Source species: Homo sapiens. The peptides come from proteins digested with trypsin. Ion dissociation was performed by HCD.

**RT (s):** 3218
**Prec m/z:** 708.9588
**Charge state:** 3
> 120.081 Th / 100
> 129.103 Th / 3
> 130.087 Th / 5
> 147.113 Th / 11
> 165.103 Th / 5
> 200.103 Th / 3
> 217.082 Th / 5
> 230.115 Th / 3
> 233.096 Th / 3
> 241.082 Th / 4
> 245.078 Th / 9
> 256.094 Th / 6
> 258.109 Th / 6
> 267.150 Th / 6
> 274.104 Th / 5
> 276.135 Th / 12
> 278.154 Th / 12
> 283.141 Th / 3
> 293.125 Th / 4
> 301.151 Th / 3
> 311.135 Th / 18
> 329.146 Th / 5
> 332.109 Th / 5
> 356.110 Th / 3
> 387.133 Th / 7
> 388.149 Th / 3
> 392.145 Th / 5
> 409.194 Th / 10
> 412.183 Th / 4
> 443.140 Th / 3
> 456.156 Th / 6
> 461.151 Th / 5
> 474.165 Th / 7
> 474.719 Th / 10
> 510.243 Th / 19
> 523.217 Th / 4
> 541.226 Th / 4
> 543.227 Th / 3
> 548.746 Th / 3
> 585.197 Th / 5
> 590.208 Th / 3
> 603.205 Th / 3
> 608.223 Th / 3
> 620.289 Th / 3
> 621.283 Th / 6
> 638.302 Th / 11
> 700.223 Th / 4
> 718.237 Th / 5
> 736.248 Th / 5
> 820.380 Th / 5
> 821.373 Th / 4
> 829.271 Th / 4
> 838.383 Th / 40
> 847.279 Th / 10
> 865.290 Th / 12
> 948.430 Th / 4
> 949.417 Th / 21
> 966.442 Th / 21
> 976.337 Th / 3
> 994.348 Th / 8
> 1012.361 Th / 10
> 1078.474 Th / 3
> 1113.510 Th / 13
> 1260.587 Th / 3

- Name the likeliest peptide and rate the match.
  1. EGSMSEDEFFQEAQTMMK, probability 99%

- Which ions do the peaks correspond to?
  imm F = 120.081, y1-H2O = 129.103, y1-NH3 = 130.087, y1 = 147.113, AQ internal = 200.103, SE internal = 217.082, QT internal = 230.115, TM internal = 233.096, ED internal = 245.078, b3-H2O = 256.094, QE internal = 258.109, b3 = 274.104, FQ internal = 276.135, y2 = 278.154, AQT-H2O internal = 283.141, AQT internal = 301.151, QEA-H2O internal = 311.135, QEA internal = 329.146, SED internal = 332.109, b4-H2O = 387.133, DEF internal = 392.145, y3 = 409.194, SEDE internal = 461.151, b5-H2O = 474.165, y8-H2O++ = 474.719, y4 = 510.243, y9-NH3++ = 548.746, b6-H2O = 603.205, y5-H2O = 620.289, y5 = 638.302, b7-H2O = 718.237, b7 = 736.248, y7 = 838.383, b8-H2O = 847.279, b8 = 865.290, y8-H2O = 948.430, y8-NH3 = 949.417, y8 = 966.442, b9-H2O = 994.348, b9 = 1012.361, y9 = 1113.510, y10 = 1260.587

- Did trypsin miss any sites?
  None were missed.

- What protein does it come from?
  Cytoplasmic tyrosine-protein kinase BMX (BMX, P51813), residues 449 to 466.